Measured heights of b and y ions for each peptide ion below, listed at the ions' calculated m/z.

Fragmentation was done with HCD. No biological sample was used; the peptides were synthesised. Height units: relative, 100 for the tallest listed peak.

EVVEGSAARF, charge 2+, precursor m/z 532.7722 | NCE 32
166.086 / 4 "y1"
229.118 / 51 "b2"
322.187 / 2 "y2"
328.187 / 4 "b3"
393.224 / 9 "y3"
418.717 / 2 "y8++"
464.262 / 10 "y4"
551.294 / 11 "y5"
608.315 / 100 "y6"
737.358 / 82 "y7"
836.426 / 71 "y8"

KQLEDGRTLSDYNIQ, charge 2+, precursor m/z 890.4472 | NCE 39
147.076 / 91 "y1"
257.161 / 36 "b2"
260.160 / 24 "y2"
370.245 / 18 "b3"
499.287 / 11 "b4"
614.314 / 24 "b5"
622.318 / 73 "b11++"
703.849 / 13 "b12++"
760.871 / 24 "b13++"
827.437 / 22 "b7"
1166.580 / 56 "y10"
1243.628 / 100 "b11"
1281.607 / 24 "y11"
1406.691 / 18 "b12"
1410.650 / 16 "y12"
1520.734 / 58 "b13"
1523.734 / 38 "y13"

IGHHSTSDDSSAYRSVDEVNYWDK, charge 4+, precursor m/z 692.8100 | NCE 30
147.113 / 12 "y1"
262.140 / 31 "y2"
308.172 / 6 "b3"
317.159 / 6 "b6++"
418.188 / 34 "b8++"
445.231 / 6 "b4"
448.219 / 36 "y3"
475.702 / 53 "b9++"
519.218 / 23 "b10++"
562.734 / 7 "b11++"
611.282 / 24 "y4"
705.836 / 9 "y11++"
725.325 / 50 "y5"
787.368 / 51 "y12++"
822.886 / 68 "y13++"
824.394 / 18 "y6"
835.369 / 7 "b8"
866.402 / 100 "y14++"
885.716 / 11 "y23+++"
908.398 / 37 "b17++"
909.918 / 70 "y15++"
950.396 / 10 "b9"
953.436 / 19 "y7"
967.432 / 35 "y16++"
972.920 / 52 "b18++"
1022.454 / 9 "b19++"
1024.945 / 12 "y17++"
1068.463 / 24 "y8"
1079.475 / 8 "b20++"
1162.501 / 9 "y20++"

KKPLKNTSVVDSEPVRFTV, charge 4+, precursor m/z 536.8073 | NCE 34
118.086 / 9 "y1"
129.102 / 43 "b2++"
199.148 / 1 "b5+++"
219.134 / 3 "y2"
257.197 / 13 "b2"
359.716 / 39 "y6++"
449.279 / 4 "b8++"
467.334 / 3 "b4"
498.814 / 14 "b9++"
522.303 / 15 "y4"
548.348 / 4 "b10++"
605.861 / 7 "b11++"
621.372 / 21 "y5"
649.377 / 5 "b12++"
713.899 / 1 "b13++"
718.425 / 100 "y6"
847.467 / 2 "y7"
897.552 / 2 "b8"
934.499 / 2 "y8"
996.620 / 3 "b9"

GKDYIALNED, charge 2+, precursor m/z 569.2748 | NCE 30
134.045 / 47 "y1"
186.124 / 31 "b2"
263.087 / 38 "y2"
301.151 / 35 "b3"
377.130 / 71 "y3"
381.213 / 5 "b7++"
464.214 / 42 "b4"
490.214 / 19 "y4"
502.756 / 13 "b9++"
540.764 / 5 "y9++"
561.251 / 33 "y5"
577.298 / 81 "b5"
648.335 / 100 "b6"
674.336 / 6 "y6"
761.419 / 76 "b7"
875.462 / 44 "b8"
1004.505 / 10 "b9"

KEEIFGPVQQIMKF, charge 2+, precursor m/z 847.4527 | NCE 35
166.086 / 10 "y1"
258.145 / 34 "b2"
294.181 / 100 "y2"
387.187 / 41 "b3"
401.211 / 21 "b7++"
425.222 / 31 "y3"
450.745 / 7 "b8++"
500.271 / 38 "b4"
514.774 / 7 "b9++"
538.306 / 10 "y4"
578.803 / 14 "b10++"
635.346 / 3 "b11++"
647.340 / 31 "b5"
666.364 / 10 "y5"
704.361 / 31 "b6"
794.423 / 10 "y6"
900.483 / 31 "b8"
990.544 / 14 "y8"
1028.541 / 17 "b9"
1047.566 / 31 "y9"
1156.600 / 21 "b10"
1194.634 / 24 "y10"
1269.684 / 10 "b11"
1307.718 / 7 "y11"

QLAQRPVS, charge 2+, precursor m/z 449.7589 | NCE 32
106.050 / 8 "y1"
242.150 / 5 "b2"
302.171 / 8 "y3"
313.187 / 5 "b3"
397.238 / 4 "b7++"
441.246 / 35 "b4"
458.272 / 22 "y4"
586.331 / 29 "y5"
657.368 / 100 "y6"
770.452 / 12 "y7"

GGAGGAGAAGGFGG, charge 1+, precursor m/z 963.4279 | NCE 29
186.087 / 9 "b3"
243.109 / 17 "b4"
280.129 / 23 "y3"
300.130 / 18 "b5"
337.151 / 13 "y4"
371.167 / 52 "b6"
394.172 / 31 "y5"
428.189 / 32 "b7"
465.209 / 69 "y6"
499.226 / 99 "b8"
536.246 / 36 "y7"
570.263 / 100 "b9"
593.268 / 69 "y8"
627.284 / 42 "b10"
664.305 / 27 "y9"
684.306 / 51 "b11"
721.326 / 23 "y10"
778.348 / 33 "y11"
831.374 / 68 "b12"
849.385 / 9 "y12"
888.396 / 20 "b13"
906.406 / 3 "y13"

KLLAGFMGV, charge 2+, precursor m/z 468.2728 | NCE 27
118.086 / 45 "y1"
175.108 / 100 "y2"
242.186 / 4 "b2"
306.148 / 19 "y3"
355.270 / 11 "b3"
426.307 / 13 "b4"
483.329 / 8 "b5"
510.238 / 5 "y5"
581.275 / 9 "y6"
630.397 / 75 "b6"
694.359 / 4 "y7"
761.438 / 93 "b7"
818.459 / 62 "b8"

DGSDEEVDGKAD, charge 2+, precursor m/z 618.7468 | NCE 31
134.045 / 14 "y1"
173.056 / 47 "b2"
205.082 / 28 "y2"
260.088 / 34 "b3"
302.650 / 3 "y6++"
333.177 / 21 "y3"
375.115 / 34 "b4"
390.198 / 59 "y4"
504.157 / 17 "b5"
505.225 / 100 "y5"
552.228 / 5 "b11++"
604.294 / 85 "y6"
633.200 / 21 "b6"
732.268 / 8 "b7"
733.336 / 51 "y7"
862.379 / 34 "y8"
977.406 / 33 "y9"
1064.438 / 9 "y10"

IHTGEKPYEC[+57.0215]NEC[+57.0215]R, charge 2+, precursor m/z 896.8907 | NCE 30
175.119 / 4 "y1"
251.150 / 64 "b2"
335.150 / 14 "y2"
352.198 / 23 "b3"
409.219 / 3 "b4"
464.192 / 1 "y3"
538.262 / 19 "b5"
564.216 / 3 "y8++"
578.235 / 3 "y4"
628.263 / 2 "y9++"
666.357 / 22 "b6"
721.295 / 3 "y11++"
738.266 / 9 "y5"
771.819 / 39 "y12++"
840.349 / 33 "y13++"
867.308 / 6 "y6"
926.473 / 2 "b8"
1030.372 / 4 "y7"
1055.516 / 4 "b9"
1127.424 / 100 "y8"
1255.519 / 19 "y9"
1384.562 / 3 "y10"
1441.583 / 21 "y11"
1458.632 / 3 "b12"
1542.631 / 33 "y12"